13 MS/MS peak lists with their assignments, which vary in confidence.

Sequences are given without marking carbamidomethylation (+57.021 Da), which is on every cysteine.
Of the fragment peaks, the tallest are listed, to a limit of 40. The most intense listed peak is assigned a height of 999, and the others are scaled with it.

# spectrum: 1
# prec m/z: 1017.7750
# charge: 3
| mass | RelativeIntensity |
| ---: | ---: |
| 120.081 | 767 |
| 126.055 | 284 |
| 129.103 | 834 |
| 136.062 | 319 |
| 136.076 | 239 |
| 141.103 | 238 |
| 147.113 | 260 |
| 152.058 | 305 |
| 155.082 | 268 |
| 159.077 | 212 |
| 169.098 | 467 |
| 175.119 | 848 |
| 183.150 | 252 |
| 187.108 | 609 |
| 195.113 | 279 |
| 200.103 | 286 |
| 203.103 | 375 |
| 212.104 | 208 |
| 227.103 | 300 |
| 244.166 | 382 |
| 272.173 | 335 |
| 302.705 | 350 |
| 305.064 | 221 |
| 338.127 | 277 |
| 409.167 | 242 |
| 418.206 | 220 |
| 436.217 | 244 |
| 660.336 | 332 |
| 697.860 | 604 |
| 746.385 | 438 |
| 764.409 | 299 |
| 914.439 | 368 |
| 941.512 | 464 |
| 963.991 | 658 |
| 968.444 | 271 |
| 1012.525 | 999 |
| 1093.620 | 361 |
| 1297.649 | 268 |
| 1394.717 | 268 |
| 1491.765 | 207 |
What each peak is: no ion series assigned
ID: unidentified

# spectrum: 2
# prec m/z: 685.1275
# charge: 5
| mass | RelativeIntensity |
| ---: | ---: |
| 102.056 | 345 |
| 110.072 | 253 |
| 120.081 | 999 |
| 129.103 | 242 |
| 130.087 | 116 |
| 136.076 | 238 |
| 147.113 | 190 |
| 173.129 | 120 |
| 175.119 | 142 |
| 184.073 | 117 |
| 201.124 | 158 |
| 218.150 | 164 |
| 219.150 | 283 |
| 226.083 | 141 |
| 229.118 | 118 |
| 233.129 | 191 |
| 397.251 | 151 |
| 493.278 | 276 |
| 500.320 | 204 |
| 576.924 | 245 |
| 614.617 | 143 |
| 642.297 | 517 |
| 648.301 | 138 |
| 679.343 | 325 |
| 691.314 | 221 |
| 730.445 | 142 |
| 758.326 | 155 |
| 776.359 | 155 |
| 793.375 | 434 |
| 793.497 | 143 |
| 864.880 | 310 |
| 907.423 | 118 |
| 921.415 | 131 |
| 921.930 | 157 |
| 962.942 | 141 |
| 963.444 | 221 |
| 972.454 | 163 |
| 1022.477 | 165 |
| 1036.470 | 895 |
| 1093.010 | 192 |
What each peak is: y1+ = 147.11, y2+ = 218.15, y4+ = 493.28, y6+ = 679.34, b12++ = 758.33, b14++ = 864.88, b14+++ = 576.92, b15++ = 921.42, b15+++ = 614.62, b16+++ = 648.30, b17++ = 1036.47, b17+++ = 691.31, b18++ = 1093.01, y1-H2O+ = 129.10, y1-NH3+ = 130.09, y2-NH3+ = 201.12, y7-NH3+ = 776.36, b16-H2O++ = 962.94, internal-VE = 229.12, imm. E = 102.06, imm. H = 110.07, imm. F = 120.08, b16-H2O++ isotope = 963.44
ID: LRDCNGEFHDRDVNLTEIVENVNGEFQAK with an M+3 precursor, 75%; else LRDCNGEFHDRDVNLTEIVEN[Deamidated]VNGEFQAK with an M+2 precursor, 10%
The 1 Da shift has two readings: isotope or deamidation.

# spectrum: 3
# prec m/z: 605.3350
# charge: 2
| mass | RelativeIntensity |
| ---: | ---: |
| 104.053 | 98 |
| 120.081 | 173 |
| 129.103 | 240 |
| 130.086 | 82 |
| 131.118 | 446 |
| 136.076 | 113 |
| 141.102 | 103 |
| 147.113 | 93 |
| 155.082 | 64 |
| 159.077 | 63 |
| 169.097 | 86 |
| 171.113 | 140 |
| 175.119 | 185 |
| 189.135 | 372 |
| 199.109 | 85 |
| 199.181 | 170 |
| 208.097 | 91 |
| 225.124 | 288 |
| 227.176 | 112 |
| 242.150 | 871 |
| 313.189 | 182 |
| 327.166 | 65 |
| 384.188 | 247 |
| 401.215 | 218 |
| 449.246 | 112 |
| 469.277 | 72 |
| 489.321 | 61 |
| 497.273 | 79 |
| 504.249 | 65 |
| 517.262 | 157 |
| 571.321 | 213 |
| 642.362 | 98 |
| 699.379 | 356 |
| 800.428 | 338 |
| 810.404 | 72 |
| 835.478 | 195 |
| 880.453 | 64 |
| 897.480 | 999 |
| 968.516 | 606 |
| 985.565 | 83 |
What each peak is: y1+ = 175.12, y3+ = 401.22, y5+ = 571.32, y6+ = 642.36, y7+ = 699.38, y8+ = 800.43, y9+ = 897.48, y9++ = 449.25, y10+ = 968.52, b2+ = 242.15, b3+ = 313.19, y3-NH3+ = 384.19, y4-NH3+ = 497.27, y9-NH3+ = 880.45, b2-NH3+ = 225.12, internal-AP-CO = 141.10, internal-TG = 159.08, internal-AP = 169.10, internal-GL = 171.11, internal-PT = 199.11, internal-APTG = 327.17
ID: LQAPTGAGLPD[Methyl]R, 75%; else LQAPTGAGLPDR[Methyl], 15%
Positional isomers that this scan does not fully resolve.

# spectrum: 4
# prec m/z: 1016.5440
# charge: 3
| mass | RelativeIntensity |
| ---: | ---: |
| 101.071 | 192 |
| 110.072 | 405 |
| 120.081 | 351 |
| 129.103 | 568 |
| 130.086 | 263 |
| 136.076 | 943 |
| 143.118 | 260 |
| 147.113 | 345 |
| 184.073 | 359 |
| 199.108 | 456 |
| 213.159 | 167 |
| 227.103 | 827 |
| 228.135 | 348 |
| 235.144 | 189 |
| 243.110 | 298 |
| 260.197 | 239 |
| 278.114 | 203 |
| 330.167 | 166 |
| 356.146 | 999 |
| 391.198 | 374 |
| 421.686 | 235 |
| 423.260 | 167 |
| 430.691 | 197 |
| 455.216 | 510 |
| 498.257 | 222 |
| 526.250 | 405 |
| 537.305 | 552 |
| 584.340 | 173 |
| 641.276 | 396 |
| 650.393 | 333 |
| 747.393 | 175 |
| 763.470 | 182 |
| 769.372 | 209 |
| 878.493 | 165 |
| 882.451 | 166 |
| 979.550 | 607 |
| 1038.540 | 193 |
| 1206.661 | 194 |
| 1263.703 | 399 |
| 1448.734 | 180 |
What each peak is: y1+ = 147.11, y2+ = 260.20, y3+ = 423.26, y4+ = 537.31, y5+ = 650.39, y6+ = 763.47, y7+ = 878.49, y8+ = 979.55, y10+ = 1206.66, y11+ = 1263.70, b5+ = 526.25, y1-H2O+ = 129.10, y1-NH3+ = 130.09, a2+ = 143.12, a5+ = 498.26, internal-NAG = 243.11, internal-ITD = 330.17, internal-PEE = 356.15, internal-YVQ = 391.20, internal-PEEV = 455.22, internal-PEEVAD = 641.28, imm. Q = 101.07, imm. Y = 136.08
ID: GLPEEVADKIGVYVQNAGNITDIINYIK with an M+1 precursor, 85%

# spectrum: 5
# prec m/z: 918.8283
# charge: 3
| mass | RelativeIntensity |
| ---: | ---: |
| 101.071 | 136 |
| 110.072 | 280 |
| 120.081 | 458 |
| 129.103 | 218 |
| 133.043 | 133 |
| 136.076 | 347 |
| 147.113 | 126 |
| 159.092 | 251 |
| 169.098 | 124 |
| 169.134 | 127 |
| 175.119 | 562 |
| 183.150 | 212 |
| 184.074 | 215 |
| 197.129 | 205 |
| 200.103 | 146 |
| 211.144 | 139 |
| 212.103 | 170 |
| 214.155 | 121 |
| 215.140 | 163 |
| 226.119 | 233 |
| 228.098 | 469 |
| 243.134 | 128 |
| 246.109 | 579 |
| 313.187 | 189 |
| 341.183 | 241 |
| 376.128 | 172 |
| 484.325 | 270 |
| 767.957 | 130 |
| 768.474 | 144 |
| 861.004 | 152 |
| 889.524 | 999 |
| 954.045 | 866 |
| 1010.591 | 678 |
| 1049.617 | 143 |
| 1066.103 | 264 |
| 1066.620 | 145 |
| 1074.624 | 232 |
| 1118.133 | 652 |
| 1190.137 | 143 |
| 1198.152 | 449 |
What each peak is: y1+ = 175.12, y4+ = 484.33, y7+ = 768.47, y15++ = 767.96, y17++ = 861.00, y18++ = 889.52, y19++ = 954.05, y20++ = 1010.59, y21++ = 1074.62, y22++ = 1118.13, y23++ = 1198.15, b3+ = 246.11, y10-NH3+ = 1049.62, y21-NH3++ = 1066.10, b3-H2O+ = 228.10, b4-H2O+ = 341.18, internal-PI-CO = 183.15, internal-TL-H2O = 197.13, internal-PI = 211.14, internal-TL = 215.14, internal-LE = 243.13, internal-AGIA = 313.19, internal-CSQ = 376.13, imm. Q = 101.07, imm. C(cam) = 133.04
ID: SGTLCSQLEGSVNLAGIANLAGRPIVR with an M+1 precursor, 90%

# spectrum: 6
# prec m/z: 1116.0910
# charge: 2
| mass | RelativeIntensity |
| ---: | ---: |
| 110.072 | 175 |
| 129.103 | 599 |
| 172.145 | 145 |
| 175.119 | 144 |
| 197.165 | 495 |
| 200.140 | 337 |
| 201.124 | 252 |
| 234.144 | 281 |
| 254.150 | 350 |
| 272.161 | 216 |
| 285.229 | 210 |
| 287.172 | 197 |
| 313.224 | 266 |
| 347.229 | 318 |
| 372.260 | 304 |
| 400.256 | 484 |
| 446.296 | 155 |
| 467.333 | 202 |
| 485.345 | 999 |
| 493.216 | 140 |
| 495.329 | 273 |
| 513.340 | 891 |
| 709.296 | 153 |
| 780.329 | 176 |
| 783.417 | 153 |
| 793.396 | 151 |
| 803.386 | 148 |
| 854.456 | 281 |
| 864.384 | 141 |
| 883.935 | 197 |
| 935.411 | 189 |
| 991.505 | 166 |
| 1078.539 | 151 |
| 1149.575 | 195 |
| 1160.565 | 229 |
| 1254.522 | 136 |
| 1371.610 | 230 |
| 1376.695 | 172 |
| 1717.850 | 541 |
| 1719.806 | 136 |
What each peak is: y2+ = 234.14, y3+ = 347.23, y4+ = 446.30, y7+ = 783.42, y9+ = 991.51, y10+ = 1078.54, y11+ = 1149.58, y17+ = 1717.85, b2+ = 200.14, b3+ = 287.17, b4+ = 400.26, b5+ = 513.34, b8+ = 854.46, b14+ = 1376.70, y1-H2O+ = 129.10, b5-H2O+ = 495.33, b18-H2O++ = 883.94, a2+ = 172.15, a4+ = 372.26, a5+ = 485.35, internal-SL = 201.12, internal-ASL-H2O = 254.15, internal-ASL = 272.16, imm. H = 110.07
ID: KASLLPEDAGVASHASSYVLSK with an M+1 precursor, 99%

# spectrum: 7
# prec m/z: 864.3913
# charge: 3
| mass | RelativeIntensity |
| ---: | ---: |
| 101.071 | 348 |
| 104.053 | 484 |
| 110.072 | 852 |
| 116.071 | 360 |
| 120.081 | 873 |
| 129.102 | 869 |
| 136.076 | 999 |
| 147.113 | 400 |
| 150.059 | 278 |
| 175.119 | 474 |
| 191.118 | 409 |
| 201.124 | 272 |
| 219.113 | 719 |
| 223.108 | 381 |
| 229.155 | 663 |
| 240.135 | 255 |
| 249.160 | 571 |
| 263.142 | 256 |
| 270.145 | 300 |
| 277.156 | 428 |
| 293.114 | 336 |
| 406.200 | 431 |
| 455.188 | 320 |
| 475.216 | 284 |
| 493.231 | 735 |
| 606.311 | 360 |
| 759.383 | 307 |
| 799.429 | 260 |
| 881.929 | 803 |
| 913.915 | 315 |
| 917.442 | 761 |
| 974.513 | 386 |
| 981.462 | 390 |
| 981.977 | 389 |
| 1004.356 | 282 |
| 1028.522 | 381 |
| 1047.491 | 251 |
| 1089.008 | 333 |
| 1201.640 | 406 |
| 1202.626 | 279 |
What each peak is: y1+ = 175.12, y19++ = 913.92, b2+ = 219.11, y19-CH4SO++ = 881.93, a2+ = 191.12, imm. Q = 101.07, imm. M = 104.05, imm. F = 120.08
ID: FAMSQQAGGMGSLGRPGAM[Oxidation]GTMAFGR with an M+1 precursor, 10%; else FAMSQQ[Deamidated]AGGMGSLGRPGAM[Oxidation]GTMAFGR, 10%; else FAMSQ[Deamidated]QAGGMGSLGRPGAM[Oxidation]GTMAFGR, 10%; else FAMSQQAGGM[Oxidation]GSLGRPGAMGTMAFGR with an M+1 precursor, 5%

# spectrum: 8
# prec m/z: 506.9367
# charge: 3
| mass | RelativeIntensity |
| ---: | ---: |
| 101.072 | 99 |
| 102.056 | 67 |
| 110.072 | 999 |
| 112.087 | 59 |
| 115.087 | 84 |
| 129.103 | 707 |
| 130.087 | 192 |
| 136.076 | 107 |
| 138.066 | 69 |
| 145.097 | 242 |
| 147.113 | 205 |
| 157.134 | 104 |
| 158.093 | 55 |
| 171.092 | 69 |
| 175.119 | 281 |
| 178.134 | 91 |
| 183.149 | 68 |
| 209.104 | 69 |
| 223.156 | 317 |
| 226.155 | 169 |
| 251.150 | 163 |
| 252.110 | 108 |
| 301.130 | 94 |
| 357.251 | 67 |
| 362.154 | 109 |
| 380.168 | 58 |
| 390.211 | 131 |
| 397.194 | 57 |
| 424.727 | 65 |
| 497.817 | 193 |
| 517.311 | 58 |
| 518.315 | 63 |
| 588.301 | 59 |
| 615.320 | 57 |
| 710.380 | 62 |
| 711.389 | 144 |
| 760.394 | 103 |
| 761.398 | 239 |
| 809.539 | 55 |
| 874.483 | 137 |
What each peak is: y1+ = 147.11, y3+ = 357.25, y1-H2O+ = 129.10, y1-NH3+ = 130.09, a2+ = 145.10, imm. H = 110.07
ID: TAPKPDDPTHTPIK with an M+1 precursor, 40%; else KQM[Oxidation]IAGELDRSVR, 20%
The fragments do not clearly separate these candidates.

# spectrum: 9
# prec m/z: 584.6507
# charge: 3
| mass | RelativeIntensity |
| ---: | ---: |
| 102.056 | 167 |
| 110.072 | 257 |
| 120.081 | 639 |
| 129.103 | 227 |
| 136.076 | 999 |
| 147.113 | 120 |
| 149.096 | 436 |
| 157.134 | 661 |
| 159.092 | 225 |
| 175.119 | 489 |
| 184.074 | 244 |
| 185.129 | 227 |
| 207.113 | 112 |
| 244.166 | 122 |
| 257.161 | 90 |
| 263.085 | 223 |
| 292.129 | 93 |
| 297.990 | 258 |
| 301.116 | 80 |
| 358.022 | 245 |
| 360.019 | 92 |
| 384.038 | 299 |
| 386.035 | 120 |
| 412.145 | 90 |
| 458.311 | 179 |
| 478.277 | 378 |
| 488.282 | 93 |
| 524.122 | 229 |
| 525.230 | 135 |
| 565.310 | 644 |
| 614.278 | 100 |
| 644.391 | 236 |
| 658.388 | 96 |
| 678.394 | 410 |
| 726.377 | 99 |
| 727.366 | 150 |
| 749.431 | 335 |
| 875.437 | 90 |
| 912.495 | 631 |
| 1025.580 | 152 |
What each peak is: y1+ = 175.12, y4+ = 478.28, y5+ = 565.31, y6+ = 678.39, y7+ = 749.43, y8+ = 912.50, y9+ = 1025.58, b2+ = 185.13, b6+ = 614.28, b7+ = 727.37, y2-NH3+ = 257.16, a2+ = 157.13, internal-SGF = 292.13, imm. E = 102.06, imm. F = 120.08, imm. Y = 136.08
ID: AIQGEN[Deamidated]IIYALSGFVR, 55%; else AIQ[Deamidated]GENIIYALSGFVR, 40%
Positional isomers that this scan does not fully resolve.

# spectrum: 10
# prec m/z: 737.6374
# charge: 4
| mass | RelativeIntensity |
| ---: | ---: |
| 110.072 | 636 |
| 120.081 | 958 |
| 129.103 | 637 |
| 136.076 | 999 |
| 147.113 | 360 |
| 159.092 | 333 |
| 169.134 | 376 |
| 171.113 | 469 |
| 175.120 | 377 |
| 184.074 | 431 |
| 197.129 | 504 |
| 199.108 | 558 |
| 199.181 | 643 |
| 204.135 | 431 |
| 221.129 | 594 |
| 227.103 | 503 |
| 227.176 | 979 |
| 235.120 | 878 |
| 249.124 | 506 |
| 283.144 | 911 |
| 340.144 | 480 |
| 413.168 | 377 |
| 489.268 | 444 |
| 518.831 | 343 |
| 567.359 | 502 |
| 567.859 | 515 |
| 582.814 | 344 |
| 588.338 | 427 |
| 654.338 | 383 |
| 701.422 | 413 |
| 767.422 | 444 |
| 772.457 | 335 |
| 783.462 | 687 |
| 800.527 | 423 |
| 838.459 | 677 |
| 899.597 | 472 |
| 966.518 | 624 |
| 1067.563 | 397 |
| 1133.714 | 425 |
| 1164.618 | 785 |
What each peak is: y1+ = 147.11, y5+ = 489.27, y6+ = 588.34, y7+ = 701.42, y8+ = 772.46, b3+ = 340.14, y1-H2O+ = 129.10, imm. H = 110.07, imm. W = 159.09
ID: MAHVDMLKPTWPLLPEADQALVAEAAK with an M+2 precursor, 60%

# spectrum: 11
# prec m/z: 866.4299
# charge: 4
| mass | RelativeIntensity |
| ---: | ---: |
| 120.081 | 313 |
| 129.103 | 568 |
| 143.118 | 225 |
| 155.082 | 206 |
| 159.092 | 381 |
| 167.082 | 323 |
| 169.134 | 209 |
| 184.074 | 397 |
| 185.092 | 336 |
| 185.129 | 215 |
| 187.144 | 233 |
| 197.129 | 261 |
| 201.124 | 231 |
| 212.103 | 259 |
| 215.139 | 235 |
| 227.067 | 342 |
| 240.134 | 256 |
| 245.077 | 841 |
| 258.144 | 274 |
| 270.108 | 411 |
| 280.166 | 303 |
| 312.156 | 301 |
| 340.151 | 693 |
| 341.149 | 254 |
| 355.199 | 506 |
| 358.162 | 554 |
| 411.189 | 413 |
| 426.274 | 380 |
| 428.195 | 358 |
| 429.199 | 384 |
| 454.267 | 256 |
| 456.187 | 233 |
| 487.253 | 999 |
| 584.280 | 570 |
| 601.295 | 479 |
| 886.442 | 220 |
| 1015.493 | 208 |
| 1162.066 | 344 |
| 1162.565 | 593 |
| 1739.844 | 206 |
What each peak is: y4+ = 487.25, y5+ = 601.30, y7+ = 886.44, y8+ = 1015.49, y14+ = 1739.84, y19++ = 1162.07, b2+ = 245.08, b3+ = 358.16, b4+ = 429.20, y1-H2O+ = 129.10, y2-H2O+ = 258.14, b2-H2O+ = 227.07, b3-H2O+ = 340.15, b4-H2O+ = 411.19, internal-PG = 155.08, internal-PS-H2O = 167.08, internal-VP-CO = 169.13, internal-PS = 185.09, internal-LA = 185.13, internal-TI-CO = 187.14, internal-VP = 197.13, internal-SL = 201.12, internal-NP = 212.10, internal-TI = 215.14, internal-PGD = 270.11, internal-PNE = 341.15, internal-VSAP = 355.20, internal-PSLGV = 454.27, internal-PGDW = 456.19, internal-PGDWK = 584.28, imm. F = 120.08, imm. W = 159.09, y19++ isotope = 1162.57
ID: EDLAVSAPSLGVPGDWKPHFETIEWVNPNEK with an M+1 precursor, 90%

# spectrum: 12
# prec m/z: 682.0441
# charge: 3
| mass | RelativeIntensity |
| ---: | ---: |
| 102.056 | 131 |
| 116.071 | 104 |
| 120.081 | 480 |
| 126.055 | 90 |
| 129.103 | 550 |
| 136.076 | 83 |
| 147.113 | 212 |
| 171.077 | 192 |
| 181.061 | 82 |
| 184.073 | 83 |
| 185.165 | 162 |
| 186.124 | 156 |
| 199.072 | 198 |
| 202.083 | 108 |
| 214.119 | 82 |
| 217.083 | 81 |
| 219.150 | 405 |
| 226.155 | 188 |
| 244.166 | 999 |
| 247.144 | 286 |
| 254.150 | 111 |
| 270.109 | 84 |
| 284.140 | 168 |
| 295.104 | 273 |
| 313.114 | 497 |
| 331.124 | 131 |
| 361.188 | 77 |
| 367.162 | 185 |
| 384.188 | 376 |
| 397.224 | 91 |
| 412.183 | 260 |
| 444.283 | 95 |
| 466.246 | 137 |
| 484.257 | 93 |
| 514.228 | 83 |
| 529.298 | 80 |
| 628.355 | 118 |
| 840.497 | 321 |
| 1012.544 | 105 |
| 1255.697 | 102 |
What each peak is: y1+ = 147.11, y2+ = 244.17, y4+ = 444.28, y7+ = 840.50, y11+ = 1255.70, y11++ = 628.36, b2+ = 217.08, b3+ = 331.12, y1-H2O+ = 129.10, y2-H2O+ = 226.16, b2-H2O+ = 199.07, b3-H2O+ = 313.11, b4-H2O+ = 412.18, a1+ = 102.06, internal-SN-H2O = 184.07, internal-NV-CO = 186.12, internal-SN = 202.08, internal-NV = 214.12, internal-VF-CO = 219.15, internal-VF = 247.14, internal-PW = 284.14, internal-NVF = 361.19, internal-PWI = 397.22, internal-PWIS = 484.26, imm. F = 120.08
ID: ESNVFVIGSE[Methyl]KPWISLPK, 35%

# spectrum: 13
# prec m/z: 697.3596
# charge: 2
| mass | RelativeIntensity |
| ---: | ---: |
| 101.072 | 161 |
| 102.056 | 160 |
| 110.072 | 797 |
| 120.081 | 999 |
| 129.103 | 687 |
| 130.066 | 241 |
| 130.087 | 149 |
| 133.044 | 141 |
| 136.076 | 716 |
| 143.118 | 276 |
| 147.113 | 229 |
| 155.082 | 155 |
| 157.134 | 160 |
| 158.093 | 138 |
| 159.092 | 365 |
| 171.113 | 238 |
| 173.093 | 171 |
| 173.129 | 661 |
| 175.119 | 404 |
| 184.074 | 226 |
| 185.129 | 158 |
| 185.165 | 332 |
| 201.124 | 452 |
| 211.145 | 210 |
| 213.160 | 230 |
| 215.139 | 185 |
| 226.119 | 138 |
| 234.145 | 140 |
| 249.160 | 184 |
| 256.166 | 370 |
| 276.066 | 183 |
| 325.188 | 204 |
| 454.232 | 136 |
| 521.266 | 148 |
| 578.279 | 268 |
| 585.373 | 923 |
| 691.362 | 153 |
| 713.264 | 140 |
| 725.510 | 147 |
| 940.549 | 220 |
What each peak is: y1+ = 147.11, y2+ = 234.15, y6+ = 578.28, y7+ = 691.36, b2+ = 201.12, y1-H2O+ = 129.10, y1-NH3+ = 130.09, a2+ = 173.13, imm. E = 102.06, imm. C(cam) = 133.04
ID: SLIDCLLGTGESK with an M+1 precursor, 90%

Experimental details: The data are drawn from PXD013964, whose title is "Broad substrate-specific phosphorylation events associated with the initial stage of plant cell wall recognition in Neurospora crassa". Organism(s): Neurospora crassa. Enzyme used for proteolysis: trypsin. The mass spectrometer was Q Exactive.